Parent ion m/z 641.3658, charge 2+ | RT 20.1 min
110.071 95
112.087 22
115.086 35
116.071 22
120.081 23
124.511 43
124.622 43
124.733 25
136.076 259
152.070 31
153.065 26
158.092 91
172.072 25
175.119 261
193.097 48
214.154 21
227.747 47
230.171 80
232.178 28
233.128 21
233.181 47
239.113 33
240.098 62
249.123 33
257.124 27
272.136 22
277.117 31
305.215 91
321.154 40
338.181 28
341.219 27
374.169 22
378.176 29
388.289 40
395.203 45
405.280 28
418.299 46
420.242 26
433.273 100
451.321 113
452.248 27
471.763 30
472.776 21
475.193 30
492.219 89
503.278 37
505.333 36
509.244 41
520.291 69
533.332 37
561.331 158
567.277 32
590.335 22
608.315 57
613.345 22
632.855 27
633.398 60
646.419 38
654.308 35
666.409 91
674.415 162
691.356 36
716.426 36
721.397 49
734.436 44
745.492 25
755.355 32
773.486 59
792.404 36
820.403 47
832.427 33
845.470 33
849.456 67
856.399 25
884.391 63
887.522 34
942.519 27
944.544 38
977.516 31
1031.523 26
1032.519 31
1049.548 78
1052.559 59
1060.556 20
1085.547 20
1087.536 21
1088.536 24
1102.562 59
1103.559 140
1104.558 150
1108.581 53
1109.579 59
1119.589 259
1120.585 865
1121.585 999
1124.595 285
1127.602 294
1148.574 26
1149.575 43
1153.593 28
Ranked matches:
#1 [+304.2071]-QQLVNGYR: 99%
Modified residues: a TMTpro tag on the N-terminus
Theoretical neutral mass: 1280.7162 Da
Bond coverage: 7 of 7
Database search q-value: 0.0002
Protein match: Chondroitin sulfate synthase 2 (CHPF, Q8IZ52)
Protein positions: 446-453
Taxon: Homo sapiens
Residues whose order the peaks leave open: none
Interpreted peaks: y1 175.119, immonium Y 136.076, b3 674.415, b2 561.331, b1 433.273, y1-NH3 158.092, tag ion 305.215, y4-NH3 492.219, y7 849.456, b4 773.486, y5 608.315, y6 721.397, y3 395.203, y4 509.244, y2-NH3 321.154, b6 944.544, a3 646.419, a2 533.332, b5 887.522, y7-NH3 832.427, y3-NH3 378.176, a1 405.280, y2 338.181, int(QLV) 341.219, precursor-NH3++ 632.855, a4 745.492, immonium R-NH3 112.087

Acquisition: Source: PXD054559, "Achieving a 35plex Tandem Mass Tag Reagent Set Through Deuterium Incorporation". The analysed material came from Homo sapiens. Recorded for this sample: material: cells. The protein sample was treated with trypsin for digestion. Fragmented by HCD.